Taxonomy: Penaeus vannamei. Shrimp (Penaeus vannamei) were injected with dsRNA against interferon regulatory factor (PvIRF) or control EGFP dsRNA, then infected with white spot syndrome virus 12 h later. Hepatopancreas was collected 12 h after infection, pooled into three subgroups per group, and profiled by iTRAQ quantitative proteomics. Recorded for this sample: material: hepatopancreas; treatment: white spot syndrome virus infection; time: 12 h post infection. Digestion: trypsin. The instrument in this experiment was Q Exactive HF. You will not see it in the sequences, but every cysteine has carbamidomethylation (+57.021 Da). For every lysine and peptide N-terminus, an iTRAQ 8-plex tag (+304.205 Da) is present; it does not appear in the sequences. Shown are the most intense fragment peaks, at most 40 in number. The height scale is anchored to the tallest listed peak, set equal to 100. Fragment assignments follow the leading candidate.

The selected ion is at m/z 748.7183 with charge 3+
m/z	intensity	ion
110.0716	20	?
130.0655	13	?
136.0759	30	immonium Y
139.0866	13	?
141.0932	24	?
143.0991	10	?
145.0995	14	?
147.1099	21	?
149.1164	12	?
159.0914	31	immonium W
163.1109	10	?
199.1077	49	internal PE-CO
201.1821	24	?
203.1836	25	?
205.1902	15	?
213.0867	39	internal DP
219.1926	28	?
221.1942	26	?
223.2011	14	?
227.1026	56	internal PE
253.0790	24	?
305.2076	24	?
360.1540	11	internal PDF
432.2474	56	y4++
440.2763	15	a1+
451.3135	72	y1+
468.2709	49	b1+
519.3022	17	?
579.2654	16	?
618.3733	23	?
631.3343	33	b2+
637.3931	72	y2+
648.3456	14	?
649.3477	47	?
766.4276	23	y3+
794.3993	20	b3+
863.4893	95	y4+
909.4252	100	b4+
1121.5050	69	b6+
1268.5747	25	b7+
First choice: YYYDPDFIPEWK
Estimated probability: 99%
Formula: C96[13C]14H150N20[15N]2O28; Precursor mass error: -3.1 ppm; Cleavages seen: 10 of 11; Measured neutral mass: 2243.133 Da; Termini: one end was not made by the enzyme